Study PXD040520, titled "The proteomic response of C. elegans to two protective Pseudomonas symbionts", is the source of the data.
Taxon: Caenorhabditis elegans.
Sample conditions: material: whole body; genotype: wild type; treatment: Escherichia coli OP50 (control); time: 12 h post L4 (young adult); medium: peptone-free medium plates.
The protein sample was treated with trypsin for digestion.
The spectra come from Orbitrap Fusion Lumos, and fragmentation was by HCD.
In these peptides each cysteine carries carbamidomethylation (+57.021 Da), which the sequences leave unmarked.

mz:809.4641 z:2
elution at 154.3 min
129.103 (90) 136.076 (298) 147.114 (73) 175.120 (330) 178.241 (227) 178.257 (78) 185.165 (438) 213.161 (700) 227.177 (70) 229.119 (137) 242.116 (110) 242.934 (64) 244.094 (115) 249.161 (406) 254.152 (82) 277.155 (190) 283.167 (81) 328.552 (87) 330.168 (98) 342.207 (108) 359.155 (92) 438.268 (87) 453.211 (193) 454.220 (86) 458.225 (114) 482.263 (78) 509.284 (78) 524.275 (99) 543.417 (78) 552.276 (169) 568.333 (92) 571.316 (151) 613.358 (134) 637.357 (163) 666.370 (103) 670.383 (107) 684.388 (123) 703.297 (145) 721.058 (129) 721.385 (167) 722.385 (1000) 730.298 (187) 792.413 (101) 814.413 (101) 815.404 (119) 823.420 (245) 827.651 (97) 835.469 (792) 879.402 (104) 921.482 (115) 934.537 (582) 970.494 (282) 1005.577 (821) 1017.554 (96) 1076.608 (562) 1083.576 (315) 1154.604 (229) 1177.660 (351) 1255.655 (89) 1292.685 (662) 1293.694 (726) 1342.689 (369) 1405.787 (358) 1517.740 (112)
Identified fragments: 136.076 imm. Y, 175.120 y(1), 185.165 a(2), 213.161 b(2), 227.177 int LI, 229.119 int ID, 330.168 int IDT, 359.155 int DTAA, 453.211 y(3), 552.276 y(4), 613.358 b(6), 684.388 b(7), 722.385 y(6), 835.469 y(7), 934.537 y(8), 1005.577 y(9), 1076.608 y(10), 1177.660 y(11), 1292.685 y(12), 1293.694 y(12)+i, 1405.787 y(13)
Putative peptide: VLIDTAAVLGLVYDR
Conf.: 0.99
Chemical formula: C74H124N18O22; Calculated mass: 1616.9138 Da; Mass error: -0.1 ppm; Explained intensity: 59%; Bonds covered: 11 of 14; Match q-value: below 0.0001; Protein: Delta(9)-fatty-acid desaturase fat-7 (fat-7, G5EGH6); Location: 298-312; Species: Caenorhabditis elegans; Observed mass: 1616.914 Da; Order not fixed by the main ion series: V1-L2, G10-L11, Y13-D14